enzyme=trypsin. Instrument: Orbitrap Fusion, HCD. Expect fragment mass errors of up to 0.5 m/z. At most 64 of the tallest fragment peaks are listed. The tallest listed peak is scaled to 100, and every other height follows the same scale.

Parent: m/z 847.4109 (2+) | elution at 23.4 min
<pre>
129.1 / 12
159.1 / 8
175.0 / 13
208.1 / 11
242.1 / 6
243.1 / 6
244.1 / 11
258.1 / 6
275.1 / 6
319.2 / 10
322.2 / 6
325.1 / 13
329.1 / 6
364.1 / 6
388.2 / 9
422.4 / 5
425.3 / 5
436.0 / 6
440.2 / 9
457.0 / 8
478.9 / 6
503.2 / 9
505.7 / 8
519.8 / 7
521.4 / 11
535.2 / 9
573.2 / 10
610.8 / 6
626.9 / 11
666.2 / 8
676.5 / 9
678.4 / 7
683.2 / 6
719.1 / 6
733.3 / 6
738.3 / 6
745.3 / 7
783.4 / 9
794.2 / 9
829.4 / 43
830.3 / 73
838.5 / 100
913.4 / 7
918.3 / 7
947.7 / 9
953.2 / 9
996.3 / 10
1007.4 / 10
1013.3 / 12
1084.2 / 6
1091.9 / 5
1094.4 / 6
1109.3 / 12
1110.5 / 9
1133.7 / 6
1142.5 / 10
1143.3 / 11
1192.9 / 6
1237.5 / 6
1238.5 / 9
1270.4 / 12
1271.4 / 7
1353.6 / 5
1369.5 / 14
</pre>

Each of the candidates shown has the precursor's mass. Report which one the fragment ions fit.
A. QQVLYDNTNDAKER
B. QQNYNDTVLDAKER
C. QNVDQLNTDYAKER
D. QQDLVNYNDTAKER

Best fit: C
Counting the matched b and y ions gives 5 for A, 5 for B, 11 for C and 6 for D.

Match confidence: 0.99
Peak assignments: 175.0 y1 +R, 503.2 y4 +AKE, 666.2 y5 +Y, 996.3 y8 +NTD, 1109.3 y9 +L, 1237.5 y10 +Q, 783.4 y13++ +NVD, 457.0 b4, 913.4 b8, 325.1 b3-NH3, 440.2 b4-NH3, 794.2 b7-H2O, 838.5 precursor-H2O++, 1110.5 y9 isotope